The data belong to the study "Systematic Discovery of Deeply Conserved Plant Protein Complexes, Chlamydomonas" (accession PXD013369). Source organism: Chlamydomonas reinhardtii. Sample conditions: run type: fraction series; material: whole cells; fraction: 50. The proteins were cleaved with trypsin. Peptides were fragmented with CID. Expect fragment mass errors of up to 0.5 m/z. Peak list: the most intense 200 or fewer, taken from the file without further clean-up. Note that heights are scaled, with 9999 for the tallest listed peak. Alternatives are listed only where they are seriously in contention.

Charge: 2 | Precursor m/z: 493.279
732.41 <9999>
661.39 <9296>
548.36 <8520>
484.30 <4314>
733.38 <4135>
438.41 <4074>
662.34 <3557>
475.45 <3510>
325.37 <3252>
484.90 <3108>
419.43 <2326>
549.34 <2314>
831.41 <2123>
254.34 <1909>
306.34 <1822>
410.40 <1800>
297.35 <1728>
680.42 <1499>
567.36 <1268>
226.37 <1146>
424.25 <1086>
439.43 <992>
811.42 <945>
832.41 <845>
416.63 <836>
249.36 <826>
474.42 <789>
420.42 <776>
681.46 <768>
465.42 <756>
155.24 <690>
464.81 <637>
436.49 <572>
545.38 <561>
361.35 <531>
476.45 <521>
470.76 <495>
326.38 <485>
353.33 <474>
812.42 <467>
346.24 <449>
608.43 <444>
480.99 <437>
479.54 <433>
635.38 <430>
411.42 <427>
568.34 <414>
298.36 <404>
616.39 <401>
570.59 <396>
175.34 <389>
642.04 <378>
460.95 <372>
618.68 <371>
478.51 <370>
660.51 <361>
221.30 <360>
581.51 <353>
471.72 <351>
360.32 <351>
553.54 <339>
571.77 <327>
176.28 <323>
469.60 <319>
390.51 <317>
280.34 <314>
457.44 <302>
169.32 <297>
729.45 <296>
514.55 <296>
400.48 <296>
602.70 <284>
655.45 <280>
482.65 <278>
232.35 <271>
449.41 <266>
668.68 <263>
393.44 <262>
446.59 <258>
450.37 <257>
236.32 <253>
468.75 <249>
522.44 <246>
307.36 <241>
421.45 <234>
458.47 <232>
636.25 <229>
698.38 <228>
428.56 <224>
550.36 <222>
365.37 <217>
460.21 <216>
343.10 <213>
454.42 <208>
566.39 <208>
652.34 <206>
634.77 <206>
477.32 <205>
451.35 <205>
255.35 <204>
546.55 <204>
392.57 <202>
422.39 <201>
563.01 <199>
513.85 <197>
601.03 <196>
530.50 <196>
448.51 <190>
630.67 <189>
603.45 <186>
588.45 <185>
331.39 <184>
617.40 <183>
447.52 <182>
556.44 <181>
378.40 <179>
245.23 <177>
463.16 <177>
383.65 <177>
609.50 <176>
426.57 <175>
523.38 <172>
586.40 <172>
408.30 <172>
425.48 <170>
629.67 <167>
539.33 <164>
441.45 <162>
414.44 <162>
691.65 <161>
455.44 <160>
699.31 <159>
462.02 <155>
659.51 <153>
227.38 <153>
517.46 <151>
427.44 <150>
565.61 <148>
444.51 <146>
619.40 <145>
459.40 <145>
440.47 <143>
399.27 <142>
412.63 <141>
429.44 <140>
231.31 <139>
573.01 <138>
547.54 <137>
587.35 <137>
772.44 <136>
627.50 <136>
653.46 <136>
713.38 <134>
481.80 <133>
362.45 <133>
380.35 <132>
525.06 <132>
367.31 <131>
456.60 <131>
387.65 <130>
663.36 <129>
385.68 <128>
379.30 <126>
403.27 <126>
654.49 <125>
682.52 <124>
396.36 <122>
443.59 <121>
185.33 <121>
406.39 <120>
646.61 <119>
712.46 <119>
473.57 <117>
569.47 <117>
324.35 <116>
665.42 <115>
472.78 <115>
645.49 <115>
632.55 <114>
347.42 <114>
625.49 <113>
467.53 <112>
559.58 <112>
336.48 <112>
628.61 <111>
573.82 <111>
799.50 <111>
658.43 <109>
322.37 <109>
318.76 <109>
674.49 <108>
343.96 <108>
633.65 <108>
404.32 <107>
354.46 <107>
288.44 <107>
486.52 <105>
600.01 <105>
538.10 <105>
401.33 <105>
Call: GPVAIELMR
Assignment confidence: 0.99
Could also be: -
Mods: none; Calculated monoisotopic mass: 984.5426 Da; Matched intensity: 57%; Cleavages seen: 7 of 8; Taxon: Chlamydomonas reinhardtii
Identified fragments: 155.24 b2, 226.37 a3, 254.34 b3, 306.34 y2, 325.37 b4, 410.40 a5, 416.63 y7(2+), 419.43 y3, 438.41 b5, 439.43 b5 M+1, 484.30 prec-H2O(2+), 548.36 y4, 567.36 b6, 568.34 b6 M+1, 661.39 y5, 662.34 y5 M+1, 680.42 b7, 681.46 b7 M+1, 732.41 y6, 733.38 y6 M+1, 811.42 b8, 812.42 b8 M+1, 831.41 y7, 832.41 y7 M+1